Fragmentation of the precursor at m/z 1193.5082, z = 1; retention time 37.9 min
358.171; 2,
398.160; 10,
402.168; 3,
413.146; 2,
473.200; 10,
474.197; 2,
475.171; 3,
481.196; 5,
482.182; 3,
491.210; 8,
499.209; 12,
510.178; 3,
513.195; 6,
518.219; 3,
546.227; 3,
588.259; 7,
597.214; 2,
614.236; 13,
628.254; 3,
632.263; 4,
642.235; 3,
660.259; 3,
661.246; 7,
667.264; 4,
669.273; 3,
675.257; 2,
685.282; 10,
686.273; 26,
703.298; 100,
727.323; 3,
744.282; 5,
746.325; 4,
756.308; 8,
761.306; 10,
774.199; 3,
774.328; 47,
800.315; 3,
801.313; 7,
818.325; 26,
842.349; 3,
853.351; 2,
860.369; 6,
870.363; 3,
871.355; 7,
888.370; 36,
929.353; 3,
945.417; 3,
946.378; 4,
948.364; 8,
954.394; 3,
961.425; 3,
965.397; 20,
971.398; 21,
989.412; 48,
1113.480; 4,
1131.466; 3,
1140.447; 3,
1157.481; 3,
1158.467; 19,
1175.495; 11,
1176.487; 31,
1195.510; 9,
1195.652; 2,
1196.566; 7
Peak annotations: {"818.325": "y7", "965.397": "y8 +F", "491.210": "b4", "588.259": "b5 +P", "703.298": "b6 +D", "774.328": "b7 +A", "888.370": "b8 +N", "989.412": "b9 +T", "686.273": "y6-NH3", "800.315": "y7-H2O", "801.313": "y7-NH3", "948.364": "y8-NH3", "685.282": "b6-H2O", "756.308": "b7-H2O", "870.363": "b8-H2O", "871.355": "b8-NH3", "971.398": "b9-H2O", "746.325": "a7", "860.369": "a8", "961.425": "a9", "1175.495": "prec-H2O", "1176.487": "prec-NH3", "398.160": "int. PDAN", "499.209": "int. PDANT"}
Suggested sequence: EVFDPDANTW
Certainty: 99%
Monoisotopic mass: 1192.5037 Da
Precursor mass error: -2.3 ppm
Matched intensity: 72%
Cleavages seen: 8 of 9
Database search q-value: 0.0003
From protein: Kelch-like protein 20 (KLHL20, Q9Y2M5)
Protein's organism: Homo sapiens
Observed mass: 1192.501 Da

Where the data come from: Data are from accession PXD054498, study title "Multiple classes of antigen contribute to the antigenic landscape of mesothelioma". The sample material stems from Homo sapiens. Conditions of this sample: material: pleural effusion cells; clinical group: epithelioid malignant pleural mesothelioma; extract: HLA class I peptides (W6/32 immunoprecipitation). The peptides were not produced by a protease digestion step. The instrument was Bruker Daltonics timsTOF series.